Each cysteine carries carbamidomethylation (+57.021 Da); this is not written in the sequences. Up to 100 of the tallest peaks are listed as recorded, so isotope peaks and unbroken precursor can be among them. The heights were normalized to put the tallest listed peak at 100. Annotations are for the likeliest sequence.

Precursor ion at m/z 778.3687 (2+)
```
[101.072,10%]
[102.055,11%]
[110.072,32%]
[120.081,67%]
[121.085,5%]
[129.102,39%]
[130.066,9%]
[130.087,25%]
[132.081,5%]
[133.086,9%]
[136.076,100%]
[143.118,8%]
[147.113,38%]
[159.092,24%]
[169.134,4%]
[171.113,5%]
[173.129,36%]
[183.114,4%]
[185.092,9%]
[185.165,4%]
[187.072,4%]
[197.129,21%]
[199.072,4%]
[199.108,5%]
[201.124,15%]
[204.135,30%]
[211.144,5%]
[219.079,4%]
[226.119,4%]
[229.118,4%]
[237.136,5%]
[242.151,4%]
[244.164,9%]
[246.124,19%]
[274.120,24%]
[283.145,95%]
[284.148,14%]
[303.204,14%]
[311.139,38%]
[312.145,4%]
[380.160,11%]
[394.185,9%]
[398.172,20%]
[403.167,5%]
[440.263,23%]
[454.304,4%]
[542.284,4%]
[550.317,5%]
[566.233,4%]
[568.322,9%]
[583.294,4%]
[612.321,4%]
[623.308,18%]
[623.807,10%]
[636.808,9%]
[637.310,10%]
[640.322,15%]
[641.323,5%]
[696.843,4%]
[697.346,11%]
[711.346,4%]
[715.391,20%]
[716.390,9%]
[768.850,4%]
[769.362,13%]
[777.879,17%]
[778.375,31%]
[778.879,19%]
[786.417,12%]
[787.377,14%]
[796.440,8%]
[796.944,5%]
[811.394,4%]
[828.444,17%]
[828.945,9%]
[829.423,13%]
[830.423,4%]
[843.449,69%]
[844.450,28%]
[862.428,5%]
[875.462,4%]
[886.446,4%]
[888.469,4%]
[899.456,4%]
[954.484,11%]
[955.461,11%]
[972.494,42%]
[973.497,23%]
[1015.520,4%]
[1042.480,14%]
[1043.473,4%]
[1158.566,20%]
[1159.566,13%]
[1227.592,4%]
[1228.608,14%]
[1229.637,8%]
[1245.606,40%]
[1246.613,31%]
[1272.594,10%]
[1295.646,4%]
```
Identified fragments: 101.072 [imm(Q)], 102.055 [imm(E)], 110.072 [imm(H)], 120.081 [imm(F)], 121.085 [imm(F)+i], 129.102 [y1-H2O], 130.087 [y1-NH3], 136.076 [imm(Y)], 147.113 [y1], 159.092 [imm(W)], 187.072 [internal-EG], 204.135 [y2], 237.136 [internal-HV], 246.124 [internal-SW-CO], 274.120 [internal-SW], 283.145 [a2], 284.148 [a2+i], 303.204 [y3], 311.139 [b2], 312.145 [b2+i], 380.160 [b3-H2O], 398.172 [b3], 440.263 [y4], 568.322 [y5], 623.308 [y11²⁺], 623.807 [y11²⁺+i], 696.843 [y12²⁺], 715.391 [y6], 716.390 [y6+i], 769.362 [p-H2O²⁺], 778.375 [p²⁺], 778.879 [p²⁺+i], 843.449 [y8], 844.450 [y8+i], 954.484 [y9-H2O], 955.461 [y9-NH3], 972.494 [y9], 973.497 [y9+i], 1158.566 [y10], 1159.566 [y10+i], 1227.592 [y11-H2O], 1245.606 [y11], 1246.613 [y11+i]
Leading candidate: YFSWEGAFQHVGK
Certainty: 99%
Other candidates: none in contention
Molecular formula: C75H98N18O19
Precursor error: -1.7 ppm
Intensity explained: 71%
Cleavages seen: 11 of 12
Protein: Elongation factor 1-gamma (EEF1G, P26641)
Residues: 416-428
Taxon: Homo sapiens
Residues whose order the peaks leave open: G6-A7

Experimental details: Material from Homo sapiens was analysed. Recorded for this sample: method: Q Exactive, LC-MS/MS. MS/MS fragmentation: HCD.